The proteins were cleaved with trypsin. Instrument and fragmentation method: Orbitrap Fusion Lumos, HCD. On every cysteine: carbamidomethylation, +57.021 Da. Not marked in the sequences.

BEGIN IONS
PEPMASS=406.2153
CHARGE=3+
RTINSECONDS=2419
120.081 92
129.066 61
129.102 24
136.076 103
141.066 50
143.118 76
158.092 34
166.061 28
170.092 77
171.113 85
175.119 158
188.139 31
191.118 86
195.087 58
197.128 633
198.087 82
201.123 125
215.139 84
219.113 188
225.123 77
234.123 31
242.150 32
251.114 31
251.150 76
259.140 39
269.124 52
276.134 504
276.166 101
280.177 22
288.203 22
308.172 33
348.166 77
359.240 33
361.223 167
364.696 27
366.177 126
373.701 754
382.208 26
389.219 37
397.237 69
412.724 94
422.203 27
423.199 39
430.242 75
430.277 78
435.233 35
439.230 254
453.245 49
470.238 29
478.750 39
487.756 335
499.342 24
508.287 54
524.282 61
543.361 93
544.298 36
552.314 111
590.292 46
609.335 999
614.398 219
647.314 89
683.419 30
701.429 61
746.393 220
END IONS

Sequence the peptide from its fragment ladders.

The precursor at m/z 406.2153, charge 3+, has a neutral mass of 1215.624 Da.

Stepping through the y ions from the C-terminus, beginning from water plus a proton (19.018):
y1 175.119: +156.101 = R
y2 276.166: +101.047 = T
y3 439.230: +163.064 = Y
y4 552.314: +113.084 = L/I
y5 609.335: +57.021 = G
y6 746.393: +137.058 = H
What remains between the final y ion and the whole peptide (MH+)? 470.24 = a stretch that the mass alone does not identify

What the steps support is <470.24>HGLYTR; they leave the rest open. I and L are not distinguished.

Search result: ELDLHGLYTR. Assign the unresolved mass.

470.24 = ELDL (calculated 470.238)
Calculated mass 1215.625 Da; observed 1215.624 Da.

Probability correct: 99%
What each peak is: Imm-Y at 136.076, int. GL-CO at 143.118, y1-NH3 at 158.092, int. GL at 171.113, y1 at 175.119, int. HG at 195.087, a2 at 215.139, b2-H2O at 225.123, int. LH at 251.150, y2-NH3 at 259.140, y2 at 276.166, int. LHG at 308.172, y6-H2O(2+) at 364.696, int. DLH at 366.177, y6(2+) at 373.701, y3-NH3 at 422.203, int. DLHG at 423.199, y7(2+) at 430.242, y3 at 439.230, y8-H2O(2+) at 478.750, y8(2+) at 487.756, y9(2+) at 544.298, y4 at 552.314, b5-H2O at 590.292, y5 at 609.335, b6-H2O at 647.314, y6 at 746.393